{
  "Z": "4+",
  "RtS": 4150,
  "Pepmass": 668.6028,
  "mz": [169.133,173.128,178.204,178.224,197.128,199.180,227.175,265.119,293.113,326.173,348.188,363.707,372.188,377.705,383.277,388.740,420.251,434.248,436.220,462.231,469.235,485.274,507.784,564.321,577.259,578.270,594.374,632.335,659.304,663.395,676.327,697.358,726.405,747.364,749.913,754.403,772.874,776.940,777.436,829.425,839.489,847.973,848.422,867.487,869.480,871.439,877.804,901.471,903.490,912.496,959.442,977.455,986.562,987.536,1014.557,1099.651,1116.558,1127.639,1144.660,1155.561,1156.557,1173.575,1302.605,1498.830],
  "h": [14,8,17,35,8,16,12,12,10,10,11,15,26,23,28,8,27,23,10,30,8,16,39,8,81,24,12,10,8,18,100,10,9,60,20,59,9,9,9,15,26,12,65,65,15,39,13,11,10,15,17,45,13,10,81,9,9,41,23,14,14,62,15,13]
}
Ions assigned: 348.188 -> y(3); 462.231 -> y(4); 577.259 -> y(5); 676.327 -> y(6); 747.364 -> y(7); 977.455 -> y(9); 1173.575 -> y(11); 772.874 -> y(13)^2; 829.425 -> y(14)^2; 227.175 -> b(2); 383.277 -> b(3); 594.374 -> b(6); 754.403 -> b(7); 377.705 -> b(7)^2; 867.487 -> b(8); 434.248 -> b(8)^2; 1014.557 -> b(9); 507.784 -> b(9)^2; 1127.639 -> b(10); 564.321 -> b(10)^2; 1498.830 -> b(12); 749.913 -> b(12)^2; 847.973 -> b(14)^2; 912.496 -> b(15)^2; 659.304 -> y(6)-17; 959.442 -> y(9)-18; 1155.561 -> y(11)-18; 1156.557 -> y(11)-17; 903.490 -> b(15)-18^2; 199.180 -> a(2); 726.405 -> a(7); 839.489 -> a(8); 986.562 -> a(9); 1099.651 -> a(10); 169.133 -> internal PV-28; 197.128 -> internal PV; 326.173 -> internal EPV; 372.188 -> internal K(gg)E; 485.274 -> internal LK(gg)E
First choice: ILRPGGC(cam)LFLK(gg)EPVETAVDNNSK
How sure: 99%
Monoisotopic mass: 2670.3799 Da
Precursor error: +0.8 ppm
Cleavages seen: 15 of 22
Source protein: Anamorsin (CIAPIN1, Q6FI81)
Position in protein: 86-108
Precursor neutral mass: 2670.382 Da
Residues the ladder does not order: P4-G6, K11-E12, P13-V14, N21-K23

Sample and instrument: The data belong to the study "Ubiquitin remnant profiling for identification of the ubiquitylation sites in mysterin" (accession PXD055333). Source species: Homo sapiens. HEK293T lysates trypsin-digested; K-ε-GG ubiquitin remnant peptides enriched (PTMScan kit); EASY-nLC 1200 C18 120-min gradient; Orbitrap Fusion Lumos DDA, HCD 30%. Conditions of this sample: strain: HEK293T; material: cells; genotype: mysterin RING finger mutant (H4014N) overexpression; extract: K-ε-GG ubiquitin remnant peptide enrichment. Protein cleavage by trypsin. Acquired on Orbitrap Fusion Lumos with HCD.